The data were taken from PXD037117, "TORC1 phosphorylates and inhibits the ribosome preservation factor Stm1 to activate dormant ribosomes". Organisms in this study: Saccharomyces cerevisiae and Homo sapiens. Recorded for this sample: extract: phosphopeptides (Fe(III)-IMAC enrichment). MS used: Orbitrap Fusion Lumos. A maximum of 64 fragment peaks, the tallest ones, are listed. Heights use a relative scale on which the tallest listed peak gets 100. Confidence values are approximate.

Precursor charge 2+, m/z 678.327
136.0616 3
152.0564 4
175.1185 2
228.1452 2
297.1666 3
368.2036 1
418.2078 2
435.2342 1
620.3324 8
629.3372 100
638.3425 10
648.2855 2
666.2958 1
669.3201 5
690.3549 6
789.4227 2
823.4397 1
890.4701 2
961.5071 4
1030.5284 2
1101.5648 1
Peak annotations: y1 175.1185; y3 435.2342; y6 690.3549; y7 789.4227; y8 890.4701; y9 961.5071; b2 228.1452; b6 666.2958; y3-17 418.2078; y10-98 1030.5284; y11-98 1101.5648; b3-98 297.1666; b4-98 368.2036; b6-18 648.2855; b9-98 823.4397; prec-98^2 629.3372; prec-18^2 669.3201
Likeliest peptide: RAS[Phospho]ATVPSAPYR (near certain)
Modifications: phosphorylation on S3 | Chemical formula: C55H91N18O20P | Theoretical neutral mass: 1354.6395 Da | Share of listed intensity explained: 85% | Backbone bonds with an ion: 7 of 11 | Residues whose order the peaks leave open: R1-A2, P7-A9, P10-Y11